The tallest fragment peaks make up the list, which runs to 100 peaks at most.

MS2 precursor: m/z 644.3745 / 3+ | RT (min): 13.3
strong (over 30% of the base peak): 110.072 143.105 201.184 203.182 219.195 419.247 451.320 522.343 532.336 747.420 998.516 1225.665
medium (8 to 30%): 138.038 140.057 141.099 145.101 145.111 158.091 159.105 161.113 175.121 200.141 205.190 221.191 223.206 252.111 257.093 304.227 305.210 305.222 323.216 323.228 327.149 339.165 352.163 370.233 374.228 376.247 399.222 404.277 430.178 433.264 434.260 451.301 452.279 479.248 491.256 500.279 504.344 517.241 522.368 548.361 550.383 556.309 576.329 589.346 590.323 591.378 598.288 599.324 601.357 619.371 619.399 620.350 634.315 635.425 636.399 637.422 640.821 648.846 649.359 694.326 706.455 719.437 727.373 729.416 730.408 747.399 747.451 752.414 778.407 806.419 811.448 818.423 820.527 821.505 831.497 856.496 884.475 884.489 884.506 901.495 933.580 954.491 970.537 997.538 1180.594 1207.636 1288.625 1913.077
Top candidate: [+304.2054]-NLSQHNLNALAK[+304.2054]
Probability correct: 0.99
Mods: an iTRAQ 8-plex tag on the N-terminus and an iTRAQ 8-plex tag on K12
Calculated monoisotopic mass: 1930.1210 Da
Precursor error: -10.0 ppm
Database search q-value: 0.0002
Precursor neutral mass: 1930.102 Da
Residues whose order the peaks leave open: none
Peaks accounted for: 110.07: H immonium, 419.25: b1, 747.42: b4, 451.32: y1, 998.52: b6, 532.34: b2, 522.34: y2, 1225.67: b8, 619.37: b3, 635.43: y3, 884.49: b5, 556.31: b7²⁺, 1207.64: b8-H2O, 730.41: b4-NH3, 601.36: b3-H2O, 504.34: a2, 970.54: a6, 305.21: tag ion, 648.85: b9²⁺, 729.42: b4-H2O, 820.53: y5, 933.58: y6, 491.26: b6-NH3²⁺, 591.38: a3

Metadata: The material is from Arachis hypogaea. Protease for the digest: trypsin. MS used: TripleTOF 5600.